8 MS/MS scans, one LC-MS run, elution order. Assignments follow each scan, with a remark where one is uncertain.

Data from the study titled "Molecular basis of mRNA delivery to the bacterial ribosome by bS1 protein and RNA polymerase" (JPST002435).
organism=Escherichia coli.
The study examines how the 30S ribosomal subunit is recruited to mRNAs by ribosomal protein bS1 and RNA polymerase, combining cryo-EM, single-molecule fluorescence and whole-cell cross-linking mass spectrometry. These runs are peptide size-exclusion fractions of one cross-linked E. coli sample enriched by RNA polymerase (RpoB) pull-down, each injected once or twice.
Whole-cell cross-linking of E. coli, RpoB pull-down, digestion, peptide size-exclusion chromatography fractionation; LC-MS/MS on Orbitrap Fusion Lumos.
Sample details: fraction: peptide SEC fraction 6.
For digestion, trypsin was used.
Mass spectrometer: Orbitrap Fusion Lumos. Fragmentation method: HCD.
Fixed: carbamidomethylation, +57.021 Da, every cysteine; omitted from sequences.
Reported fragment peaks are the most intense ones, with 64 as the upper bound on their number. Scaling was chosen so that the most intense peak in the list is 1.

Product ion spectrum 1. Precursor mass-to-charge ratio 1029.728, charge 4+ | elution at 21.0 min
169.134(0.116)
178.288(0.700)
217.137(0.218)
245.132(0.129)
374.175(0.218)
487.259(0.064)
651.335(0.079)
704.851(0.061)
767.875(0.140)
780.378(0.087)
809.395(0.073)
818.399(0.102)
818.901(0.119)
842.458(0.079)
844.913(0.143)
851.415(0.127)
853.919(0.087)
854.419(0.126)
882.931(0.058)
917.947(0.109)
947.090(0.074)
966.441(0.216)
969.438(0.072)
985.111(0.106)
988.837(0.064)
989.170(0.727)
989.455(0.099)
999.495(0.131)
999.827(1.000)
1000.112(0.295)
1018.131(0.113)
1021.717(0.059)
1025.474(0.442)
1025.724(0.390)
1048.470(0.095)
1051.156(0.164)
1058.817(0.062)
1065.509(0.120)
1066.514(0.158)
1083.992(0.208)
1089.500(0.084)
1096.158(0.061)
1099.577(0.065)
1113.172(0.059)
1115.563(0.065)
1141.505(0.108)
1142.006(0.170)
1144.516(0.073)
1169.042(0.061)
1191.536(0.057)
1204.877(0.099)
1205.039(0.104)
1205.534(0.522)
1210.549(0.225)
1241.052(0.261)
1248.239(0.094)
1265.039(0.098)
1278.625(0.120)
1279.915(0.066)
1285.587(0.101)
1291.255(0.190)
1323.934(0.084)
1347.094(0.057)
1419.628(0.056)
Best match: LMEIAQQQHAQQQTAGADASANN[+0.9840]AKDDDVVDAEFEEVK [45%]; LMEIAQQQHAQQQTAGADASAN[+0.9840]NAKDDDVVDAEFEEVK [45%]
These differ only in where the modification sits.
Protein match: Chaperone protein DnaK (dnaK, P0A6Z0)
Position in protein: 598-635
Annotated peaks (best match): y5 651.335, y6 780.378, y7 851.415, y8 966.441, y9 1065.509, y17^2 969.438, y19^2 1048.470, y20^2 1083.992, y21^2 1141.505, y23^2 1205.534, y24^2 1241.052, y27^2 1419.628, y30^3 1058.817, y34^3 1210.549, y35^3 1248.239, y36^3 1291.255, b2 245.132, b3 374.175, b4 487.259, b11 1278.625, b13^2 767.875, b14^2 818.399, b15^2 853.919, b17^2 917.947, b34^3 1204.877, b37^3 1323.934, y26-17^2 1347.094, b14-18^2 809.395, b15-18^2 844.913, a2 217.137, precursor-17^4 1025.474, b14^2+i 818.901, b15^2+i 854.419, precursor-17^4+i 1025.724, y9+i 1066.514, y21^2+i 1142.006

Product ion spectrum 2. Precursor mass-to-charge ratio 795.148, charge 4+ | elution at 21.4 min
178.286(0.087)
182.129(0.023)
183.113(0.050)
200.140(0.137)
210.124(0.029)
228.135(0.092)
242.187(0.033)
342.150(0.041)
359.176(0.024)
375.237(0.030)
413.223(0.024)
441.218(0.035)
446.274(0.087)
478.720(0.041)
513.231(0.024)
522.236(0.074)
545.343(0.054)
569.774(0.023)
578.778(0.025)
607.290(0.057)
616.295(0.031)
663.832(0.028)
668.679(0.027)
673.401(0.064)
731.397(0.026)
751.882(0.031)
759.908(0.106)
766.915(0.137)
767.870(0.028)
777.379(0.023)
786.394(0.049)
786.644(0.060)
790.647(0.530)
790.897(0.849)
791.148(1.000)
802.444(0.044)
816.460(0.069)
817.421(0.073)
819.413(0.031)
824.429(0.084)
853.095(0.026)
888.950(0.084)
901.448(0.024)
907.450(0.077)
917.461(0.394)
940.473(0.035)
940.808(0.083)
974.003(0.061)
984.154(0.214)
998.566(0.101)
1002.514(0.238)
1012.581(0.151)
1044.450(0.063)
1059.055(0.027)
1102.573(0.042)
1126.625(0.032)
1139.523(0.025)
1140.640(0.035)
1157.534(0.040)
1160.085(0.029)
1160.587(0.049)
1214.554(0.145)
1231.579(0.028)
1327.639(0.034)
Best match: QVMVYTHDSIGLGE[+14.0157]DGPTHQPVEQVASLR [40%]; QVMVYTHDSIGLGEDGPTHQPVE[+14.0157]QVASLR [25%]; QVMVYTHDSIGLGED[+14.0157]GPTHQPVEQVASLR [20%]
These differ only in where the modification sits.
Protein match: Transketolase 1 (tktA, P27302)
Position in protein: 455-483
Annotated peaks (best match): y3 375.237, y4 446.274, y5 545.343, y6 673.401, y7 802.444, y9 998.566, y10 1126.625, y13^2 731.397, y14^2 759.908, y15^2 817.421, y16^2 888.950, y17^2 917.461, y18^2 974.003, y19^2 1002.514, y19^3 668.679, y20^2 1059.055, y21^2 1102.573, y22^2 1160.085, y23^3 819.413, y24^3 853.095, y25^3 907.450, y26^3 940.473, y27^3 984.154, b2 228.135, b3 359.176, b11 1231.579, b11^2 616.295, b2-18 210.124, b3-17 342.150, b4-17 441.218, b8-18^2 478.720, b9-17 1044.450, b9-18^2 522.236, b10-17 1157.534, b10-18^2 578.778, b11-17 1214.554, b11-18^2 607.290, b12-17 1327.639, b12-18^2 663.832, a2 200.140, precursor-18^4 790.647, precursor-17^4 790.897, precursor-17^4+i 791.148, y26^3+i 940.808, y22^2+i 1160.587

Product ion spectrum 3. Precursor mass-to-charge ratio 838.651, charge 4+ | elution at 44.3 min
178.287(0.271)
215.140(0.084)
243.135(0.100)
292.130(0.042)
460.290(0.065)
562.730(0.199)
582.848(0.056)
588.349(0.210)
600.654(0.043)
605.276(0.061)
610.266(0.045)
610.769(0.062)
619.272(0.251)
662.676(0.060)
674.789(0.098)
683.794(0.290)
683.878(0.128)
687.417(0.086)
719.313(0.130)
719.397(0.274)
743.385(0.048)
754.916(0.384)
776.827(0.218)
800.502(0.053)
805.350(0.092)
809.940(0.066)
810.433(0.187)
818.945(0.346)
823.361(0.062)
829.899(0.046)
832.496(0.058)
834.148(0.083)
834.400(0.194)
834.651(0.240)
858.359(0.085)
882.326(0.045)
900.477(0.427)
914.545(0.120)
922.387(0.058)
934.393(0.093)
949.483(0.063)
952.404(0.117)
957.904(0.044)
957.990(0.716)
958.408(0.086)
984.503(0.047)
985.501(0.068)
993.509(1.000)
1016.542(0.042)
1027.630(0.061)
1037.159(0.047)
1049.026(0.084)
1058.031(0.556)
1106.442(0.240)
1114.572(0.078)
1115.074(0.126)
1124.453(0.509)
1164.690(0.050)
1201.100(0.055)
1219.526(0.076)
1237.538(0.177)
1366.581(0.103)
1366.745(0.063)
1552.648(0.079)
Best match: ELAEHN[+0.9840]GAEGDLEADYQAASDHLNLVQTALR [90%]
Chemical formula: C141H219N41O54
Cleavages seen: 19 of 30
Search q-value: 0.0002
Protein match: Chromosome partition protein MukB (mukB, Q8XDG0)
Position in protein: 315-345
Order not fixed by the main ion series: E1-L2, A3-A8, G10-D11, S20-D21, T28-R31
Annotated peaks: y4 460.290, y5 588.349, y6 687.417, y7 800.502, y8 914.545, y9 1027.630, y10 1164.690, y10^2 582.848, y12 1366.745, y12^2 683.878, y13^2 719.397, y14^2 754.916, y15^2 818.945, y16^2 900.477, y16^3 600.654, y17^2 957.990, y18^2 993.509, y18^3 662.676, y19^2 1058.031, y20^2 1114.572, y20^3 743.385, y29^3 1037.159, b2 243.135, b8 823.361, b9 952.404, b11 1124.453, b11^2 562.730, b12 1237.538, b12^2 619.272, b13 1366.581, b13^2 683.794, b14^2 719.313, b15 1552.648, b15^2 776.827, b16^2 858.359, b17^2 922.387, b18^2 957.904, b23^2 1219.526, y15-18^2 809.940, y15-17^2 810.433, y17-17^2 949.483, y18-18^2 984.503, y19-18^2 1049.026, b8-18 805.350, b9-18 934.393, b11-18 1106.442, b12-18^2 610.266, b13-18^2 674.789, a2 215.140, precursor-18^4 834.148, precursor-17^4 834.400, int. YQ 292.130, b12-18^2+i 610.769, precursor-17^4+i 834.651, b18^2+i 958.408, y20^2+i 1115.074

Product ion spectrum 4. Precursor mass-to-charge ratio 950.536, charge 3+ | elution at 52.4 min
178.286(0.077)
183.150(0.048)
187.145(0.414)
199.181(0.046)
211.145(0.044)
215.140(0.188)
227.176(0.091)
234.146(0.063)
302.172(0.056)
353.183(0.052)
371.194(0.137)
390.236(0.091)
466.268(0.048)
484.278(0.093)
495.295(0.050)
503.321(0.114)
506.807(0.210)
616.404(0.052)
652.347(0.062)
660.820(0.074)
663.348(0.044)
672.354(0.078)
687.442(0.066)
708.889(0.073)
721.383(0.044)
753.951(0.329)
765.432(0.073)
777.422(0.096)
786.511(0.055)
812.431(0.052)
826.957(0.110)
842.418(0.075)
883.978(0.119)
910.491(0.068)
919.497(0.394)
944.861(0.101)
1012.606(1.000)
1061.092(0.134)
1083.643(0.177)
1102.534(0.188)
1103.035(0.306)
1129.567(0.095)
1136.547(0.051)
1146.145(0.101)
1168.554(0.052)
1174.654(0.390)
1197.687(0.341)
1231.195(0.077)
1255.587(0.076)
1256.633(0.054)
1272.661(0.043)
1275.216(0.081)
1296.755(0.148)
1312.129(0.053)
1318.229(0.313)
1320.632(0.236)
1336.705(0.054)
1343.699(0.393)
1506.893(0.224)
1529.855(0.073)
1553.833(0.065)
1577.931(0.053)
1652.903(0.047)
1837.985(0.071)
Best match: TISSIGGLGTTHFAPIVNAPEVAILGVSK [99%]
Chemical formula: C129H213N33O39
Cleavages seen: 18 of 28
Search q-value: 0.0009
Protein match: Dihydrolipoyllysine-residue acetyltransferase component of pyruvate dehydrogenase complex (aceF, P06959)
Position in protein: 549-577
Cleavage: one end was not made by the enzyme
Order not fixed by the main ion series: T1-I2, G7-L8, G9-F13, P15-I16, P20-E21, G26-V27, S28-K29
Annotated peaks: y2 234.146, y4 390.236, y5 503.321, y6 616.404, y7 687.442, y8 786.511, y10 1012.606, y10^2 506.807, y11 1083.643, y12 1197.687, y13 1296.755, y15 1506.893, y15^2 753.951, y16 1577.931, y21^2 1061.092, y23^2 1146.145, y24^2 1174.654, y25^2 1231.195, y27^2 1318.229, b2 215.140, b3 302.172, b13 1272.661, b14 1343.699, b14^2 672.354, b16 1553.833, b16^2 777.422, b17 1652.903, b17^2 826.957, b18^2 883.978, b19 1837.985, b19^2 919.497, b4-18 371.194, b5-18 484.278, b14-18^2 663.348, b19-18^2 910.491, a2 187.145, precursor-17^3 944.861, int. PI-28 183.150, int. IL-28 199.181, int. PI 211.145, int. IL 227.176, int. PIVNA 495.295

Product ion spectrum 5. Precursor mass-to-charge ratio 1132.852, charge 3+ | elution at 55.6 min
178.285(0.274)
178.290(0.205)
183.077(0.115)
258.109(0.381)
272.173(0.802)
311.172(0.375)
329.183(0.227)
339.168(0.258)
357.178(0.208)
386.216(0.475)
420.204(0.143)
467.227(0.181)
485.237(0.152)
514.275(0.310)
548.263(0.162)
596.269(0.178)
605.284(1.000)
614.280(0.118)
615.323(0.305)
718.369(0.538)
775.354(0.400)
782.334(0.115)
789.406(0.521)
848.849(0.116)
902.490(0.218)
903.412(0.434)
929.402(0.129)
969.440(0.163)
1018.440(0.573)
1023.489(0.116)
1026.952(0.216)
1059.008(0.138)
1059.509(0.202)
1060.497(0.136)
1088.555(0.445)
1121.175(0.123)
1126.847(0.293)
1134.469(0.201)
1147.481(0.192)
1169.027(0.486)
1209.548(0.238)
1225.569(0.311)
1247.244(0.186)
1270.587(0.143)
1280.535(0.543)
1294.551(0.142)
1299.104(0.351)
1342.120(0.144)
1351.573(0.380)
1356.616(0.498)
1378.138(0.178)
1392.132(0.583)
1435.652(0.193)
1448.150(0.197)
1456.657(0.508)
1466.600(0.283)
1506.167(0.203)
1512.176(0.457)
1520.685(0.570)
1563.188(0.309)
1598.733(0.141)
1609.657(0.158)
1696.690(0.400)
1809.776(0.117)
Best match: EAGVQEADFLANVDKLSE[+14.0157]DAFDDQCTGANPR [85%]
Chemical formula: C142H218N40O55S
Cleavages seen: 24 of 30
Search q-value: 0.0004
Protein match: Bifunctional aldehyde-alcohol dehydrogenase AdhE (adhE, P0A9Q8)
Position in protein: 817-847
Order not fixed by the main ion series: E1-A2, A11-V13, F21-D22, G27-A28, P30-R31
Annotated peaks: y2 272.173, y3 386.216, y5 514.275, y6 615.323, y7 775.354, y8 903.412, y9 1018.440, y11 1280.535, y12 1351.573, y13 1466.600, y14 1609.657, y15 1696.690, y15^2 848.849, y16 1809.776, y17^2 969.440, y18^2 1026.952, y21^2 1169.027, y22^2 1225.569, y23^2 1299.104, y24^2 1356.616, y25^2 1392.132, y26^2 1456.657, y27^2 1520.685, y29^2 1598.733, b3 258.109, b4 357.178, b5 485.237, b6 614.280, b10 1060.497, b19^2 1023.489, b20^2 1059.008, b28^2 1506.167, b29^2 1563.188, y26-17^2 1448.150, y27-17^2 1512.176, b2-18 183.077, b4-18 339.168, b5-18 467.227, b6-18 596.269, b8-18 782.334, b9-18 929.402, a4 329.183, precursor-18^3 1126.847, b20^2+i 1059.509

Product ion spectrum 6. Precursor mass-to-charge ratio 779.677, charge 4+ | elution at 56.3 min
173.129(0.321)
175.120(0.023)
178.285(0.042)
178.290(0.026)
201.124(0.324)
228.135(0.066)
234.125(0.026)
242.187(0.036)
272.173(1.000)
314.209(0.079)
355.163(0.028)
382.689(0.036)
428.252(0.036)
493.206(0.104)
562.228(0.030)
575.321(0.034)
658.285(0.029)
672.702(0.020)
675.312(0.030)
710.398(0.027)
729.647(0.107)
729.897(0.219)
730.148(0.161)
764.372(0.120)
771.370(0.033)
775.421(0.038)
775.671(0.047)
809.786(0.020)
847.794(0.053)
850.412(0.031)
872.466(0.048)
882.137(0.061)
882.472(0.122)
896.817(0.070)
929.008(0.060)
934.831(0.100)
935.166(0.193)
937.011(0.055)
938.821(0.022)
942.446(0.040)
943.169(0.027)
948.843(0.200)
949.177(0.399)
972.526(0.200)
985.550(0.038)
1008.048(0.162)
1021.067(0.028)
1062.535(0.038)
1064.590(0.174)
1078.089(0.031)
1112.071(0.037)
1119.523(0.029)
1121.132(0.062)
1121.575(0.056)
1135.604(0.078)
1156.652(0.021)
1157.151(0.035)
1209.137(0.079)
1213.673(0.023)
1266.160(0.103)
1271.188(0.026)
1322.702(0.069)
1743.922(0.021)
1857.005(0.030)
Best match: TVINFDNAIIAAGSRPIQLPFIPHE[+14.0157]DPR [60%]; TVINFDNAIIAAGSRPIQLPFIPHED[+14.0157]PR [25%]
These differ only in where the modification sits.
Protein match: Dihydrolipoyl dehydrogenase (lpdA, P0A9P2)
Position in protein: 134-161
Annotated peaks (best match): y1 175.120, y2 272.173, y6 764.372, y6^2 382.689, y9 1121.575, y16^2 937.011, y17^2 972.526, y18^2 1008.048, y19^2 1064.590, y20^2 1121.132, y21^2 1156.652, y22^2 1213.673, y23^2 1271.188, y23^3 847.794, y24^3 896.817, y25^3 934.831, y26^4 729.647, b2 201.124, b3 314.209, b4 428.252, b5 575.321, b26^3 948.843, y12-17^2 729.897, a2 173.129, precursor-17^4 775.421, int. IN 228.135, int. PHE[+14.0157]D 493.206, precursor-17^4+i 775.671, y25^3+i 935.166, b26^3+i 949.177, y21^2+i 1157.151

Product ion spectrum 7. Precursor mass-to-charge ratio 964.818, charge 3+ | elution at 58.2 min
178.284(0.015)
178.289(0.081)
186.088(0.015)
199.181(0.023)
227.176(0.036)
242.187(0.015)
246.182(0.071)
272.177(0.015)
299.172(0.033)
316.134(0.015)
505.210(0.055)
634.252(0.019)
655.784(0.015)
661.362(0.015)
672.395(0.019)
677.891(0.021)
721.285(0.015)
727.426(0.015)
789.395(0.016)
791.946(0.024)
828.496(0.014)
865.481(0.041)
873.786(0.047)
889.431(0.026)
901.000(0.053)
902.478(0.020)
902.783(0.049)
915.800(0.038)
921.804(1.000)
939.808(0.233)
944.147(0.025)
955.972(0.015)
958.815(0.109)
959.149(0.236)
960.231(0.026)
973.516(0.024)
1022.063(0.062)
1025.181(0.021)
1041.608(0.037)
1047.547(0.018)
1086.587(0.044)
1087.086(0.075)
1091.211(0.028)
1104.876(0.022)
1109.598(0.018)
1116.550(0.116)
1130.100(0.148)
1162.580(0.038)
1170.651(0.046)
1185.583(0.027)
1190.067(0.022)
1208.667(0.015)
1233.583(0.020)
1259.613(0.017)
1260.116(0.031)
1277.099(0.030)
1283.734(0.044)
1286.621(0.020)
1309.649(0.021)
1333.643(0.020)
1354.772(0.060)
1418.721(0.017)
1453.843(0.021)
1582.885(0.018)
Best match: ILLSSM[+15.9949]PGCAVTEVE[+14.0157]IDGVLHE[+14.0157]YSTK [35%]
Annotated peaks: y9 1047.547, y10 1162.580, y12 1418.721, y20^2 1116.550, y21^2 1190.067, y22^2 1233.583, y23^2 1277.099, y24^2 1333.643, y24^3 889.431, b2 227.176, b6 661.362, a2 199.181, precursor-18^3 958.815, precursor-17^3 959.149

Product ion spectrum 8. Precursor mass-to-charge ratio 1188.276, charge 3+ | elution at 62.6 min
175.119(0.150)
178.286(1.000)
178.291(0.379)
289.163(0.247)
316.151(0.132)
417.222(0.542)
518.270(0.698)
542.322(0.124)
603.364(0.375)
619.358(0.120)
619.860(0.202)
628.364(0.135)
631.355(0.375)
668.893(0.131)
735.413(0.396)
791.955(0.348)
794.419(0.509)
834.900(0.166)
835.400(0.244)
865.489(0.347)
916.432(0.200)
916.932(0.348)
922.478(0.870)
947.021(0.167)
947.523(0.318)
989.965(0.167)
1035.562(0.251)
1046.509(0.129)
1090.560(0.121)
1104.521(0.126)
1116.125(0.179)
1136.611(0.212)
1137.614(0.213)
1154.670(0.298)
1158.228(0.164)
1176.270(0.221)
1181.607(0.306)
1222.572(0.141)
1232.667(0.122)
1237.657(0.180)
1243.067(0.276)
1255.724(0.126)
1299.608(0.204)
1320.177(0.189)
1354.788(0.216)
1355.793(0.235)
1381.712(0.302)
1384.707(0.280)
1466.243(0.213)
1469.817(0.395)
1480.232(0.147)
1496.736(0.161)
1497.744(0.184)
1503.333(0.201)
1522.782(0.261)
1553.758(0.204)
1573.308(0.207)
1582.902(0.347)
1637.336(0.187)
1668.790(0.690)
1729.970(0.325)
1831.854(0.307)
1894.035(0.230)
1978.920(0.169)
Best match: VVFTRPGVNLATVDIFYN[+0.9840]GDGSTTIQYLTGANR isolated at M+2 [90%]
Chemical formula: C159H246N42O51
Cleavages seen: 22 of 32
Protein match: mRNA endoribonuclease toxin LS (rnlA, P52129)
Position in protein: 46-78
Order not fixed by the main ion series: V1-R5, P6-L10, G21-S22, G30-A31
Annotated peaks: y1 175.119, y2 289.163, y4 417.222, y5 518.270, y6 631.355, y7 794.419, y8 922.478, y9 1035.562, y10 1136.611, y11 1237.657, y13 1381.712, y14 1496.736, y15 1553.758, y16 1668.790, y16^2 834.900, y17 1831.854, y17^2 916.432, y18 1978.920, y18^2 989.965, y19^2 1046.509, b5 603.364, b10^2 542.322, b11 1154.670, b12 1255.724, b12^2 628.364, b13 1354.788, b14 1469.817, b14^2 735.413, b15 1582.902, b15^2 791.955, b16 1729.970, b16^2 865.489, b17^2 947.021, b20^2 1090.560, b25^2 1320.177, b12-18^2 619.358, b13-18^2 668.893, precursor-18^3 1181.607, int. TVD 316.151, b12-18^2+i 619.860, y16^2+i 835.400, y17^2+i 916.932, b17^2+i 947.523, y10+i 1137.614, b13+i 1355.793, y14+i 1497.744